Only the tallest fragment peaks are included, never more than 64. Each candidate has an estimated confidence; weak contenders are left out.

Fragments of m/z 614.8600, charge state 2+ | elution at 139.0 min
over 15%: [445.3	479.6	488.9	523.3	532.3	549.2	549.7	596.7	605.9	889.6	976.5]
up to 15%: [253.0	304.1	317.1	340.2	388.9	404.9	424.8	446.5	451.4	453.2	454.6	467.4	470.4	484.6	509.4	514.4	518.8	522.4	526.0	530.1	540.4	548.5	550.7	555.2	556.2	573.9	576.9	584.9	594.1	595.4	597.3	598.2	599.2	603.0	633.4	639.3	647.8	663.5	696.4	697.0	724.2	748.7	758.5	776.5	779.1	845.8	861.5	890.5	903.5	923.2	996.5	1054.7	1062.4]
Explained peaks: y2 (253.0); y3 (340.2); y4 (453.2); y7 (724.2); b4 (663.5); b5 (776.5); b6 (889.6); b7 (976.5); b5-H2O (758.5); prec-H2O²⁺ (605.9); b6+i (890.5)
Peptide: (+304.21)-SLTGLLSSF
Reliability: highly likely
Elemental formula: C50[13C]7H94N10[15N]2O17
Matched intensity: 19%
Measured neutral mass: 1227.705 Da
Order not shown by the fragments: S1-L2, T3-G4, S8-F9

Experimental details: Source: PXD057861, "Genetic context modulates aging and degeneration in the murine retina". Sample from Mus musculus. Recorded for this sample: material: retina; mixed conditions: nine mouse strains at 4, 12 and 18 months, both sexes, plus pooled carrier channel. Digested with trypsin. Fragmentation was carried out by CID, with Orbitrap Eclipse as the instrument. Expect fragment mass errors of up to 0.5 m/z.